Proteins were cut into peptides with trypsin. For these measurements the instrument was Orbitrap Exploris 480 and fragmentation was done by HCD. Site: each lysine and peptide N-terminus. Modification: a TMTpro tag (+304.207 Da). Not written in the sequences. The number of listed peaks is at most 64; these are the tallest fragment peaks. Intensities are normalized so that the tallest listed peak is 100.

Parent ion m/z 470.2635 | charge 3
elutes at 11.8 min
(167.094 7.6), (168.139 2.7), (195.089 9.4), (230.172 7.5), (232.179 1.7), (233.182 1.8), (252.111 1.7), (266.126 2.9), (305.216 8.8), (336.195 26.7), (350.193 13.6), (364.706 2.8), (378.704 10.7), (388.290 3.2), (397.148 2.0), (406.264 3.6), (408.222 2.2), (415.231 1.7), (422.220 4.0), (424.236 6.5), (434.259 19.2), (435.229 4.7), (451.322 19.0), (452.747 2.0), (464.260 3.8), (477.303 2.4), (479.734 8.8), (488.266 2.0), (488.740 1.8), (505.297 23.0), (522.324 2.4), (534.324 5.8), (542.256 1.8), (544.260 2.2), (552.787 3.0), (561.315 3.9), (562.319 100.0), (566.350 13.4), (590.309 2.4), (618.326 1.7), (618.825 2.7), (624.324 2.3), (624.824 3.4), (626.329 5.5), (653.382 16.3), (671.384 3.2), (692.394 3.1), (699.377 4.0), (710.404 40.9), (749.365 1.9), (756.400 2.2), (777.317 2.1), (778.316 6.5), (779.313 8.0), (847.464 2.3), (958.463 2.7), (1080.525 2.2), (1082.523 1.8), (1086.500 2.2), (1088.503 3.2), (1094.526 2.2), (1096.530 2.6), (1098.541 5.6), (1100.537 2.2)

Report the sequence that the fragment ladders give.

The neutral mass is 1407.769 Da for the 3+ precursor at m/z 470.2635.

Starting from water plus a proton (19.018), the y series reads from the C-terminus:
y1 451.322: +432.304 = K(+304.21)
y2 566.350: +115.028 = D
y3 653.382: +87.032 = S
y4 710.404: +57.022 = G
y5 847.464: +137.060 = H
Remaining mass between the last y ion and MH+: 561.31 = a mass that would fit A + W, or E + Q, after taking off the terminal +304.21

Take a proton (1.007) as the start and read the b series from the N-terminus:
b1 434.259: +433.252 = E with the terminal +304.21
b2 505.297: +71.038 = A
b3 562.319: +57.022 = G
b4 699.377: +137.058 = H
b5 756.400: +57.023 = G
b7 958.463: +202.063 = a mass that would fit A + M, or C + V, or D + S
Interval from the last b ion to the full peptide (MH+ less H2O): 432.30 = K(+304.21)

For the matched peptide, EAGHGSDK, the calculated mass is 1407.760 Da.

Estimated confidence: near certain, 99%
Annotated peaks: 562.319 -> b3, 710.404 -> y4, 505.297 -> b2, 434.259 -> b1, 451.322 -> y1, 653.382 -> y3, 350.193 -> b4++, 566.350 -> y2, 378.704 -> b5++, 195.089 -> int GH, 305.216 -> tag ion, 479.734 -> b7++, 167.094 -> int GH-CO, 424.236 -> y5++, 534.324 -> a3, 422.220 -> b6++, 699.377 -> b4, 464.260 -> p-H2O+++, 406.264 -> a1, 671.384 -> a4, 692.394 -> y4-H2O, 266.126 -> int AGH, 958.463 -> b7, 477.303 -> a2, 847.464 -> y5, 756.400 -> b5, 488.266 -> y7++, 397.148 -> int HGSD, 452.747 -> y6++, 252.111 -> int GHG, 415.231 -> y5-H2O++